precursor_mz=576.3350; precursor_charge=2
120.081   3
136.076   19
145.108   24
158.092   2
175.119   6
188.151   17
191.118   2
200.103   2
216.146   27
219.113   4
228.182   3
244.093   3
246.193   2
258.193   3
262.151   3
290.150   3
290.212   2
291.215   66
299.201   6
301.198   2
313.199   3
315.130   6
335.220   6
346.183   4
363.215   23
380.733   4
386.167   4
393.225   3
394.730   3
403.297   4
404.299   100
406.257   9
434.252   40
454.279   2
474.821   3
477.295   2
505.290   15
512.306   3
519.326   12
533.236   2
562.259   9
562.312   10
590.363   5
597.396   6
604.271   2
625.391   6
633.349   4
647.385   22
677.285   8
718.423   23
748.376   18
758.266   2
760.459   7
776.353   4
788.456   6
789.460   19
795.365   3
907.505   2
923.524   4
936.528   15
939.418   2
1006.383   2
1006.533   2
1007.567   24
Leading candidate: [iTRAQ4plex]-AFAAGADIK[iTRAQ4plex]
Est. probability: 0.99
Precursor error: -3.1 ppm
Matched intensity: 74%
Backbone bonds with an ion: 8 of 8
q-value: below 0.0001
Order not shown by the fragments: none
Assignments: 120.08: Imm-F, 145.11: intact tag, 188.15: a1+, 191.12: int(FA-CO), 200.10: int(AAG), 216.15: b1+, 219.11: int(FA), 244.09: int(GAD), 290.15: int(FAA), 291.22: y1+, 315.13: int(AGAD), 335.22: a2+, 363.22: b2+, 404.30: y2+, 406.26: a3+, 434.25: b3+, 477.30: a4+, 505.29: b4+, 519.33: y3+, 562.31: b5+, 590.36: y4+, 633.35: b6+, 647.39: y5+, 718.42: y6+, 748.38: b7+, 789.46: y7+, 936.53: y8+

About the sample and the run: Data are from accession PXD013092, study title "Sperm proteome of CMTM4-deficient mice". Biological source: Mus musculus. Sample details: material: sperm; itraq mix: Cmtm4 knockout and wild type. Digestion enzyme: trypsin. The peptides were measured on Q Exactive.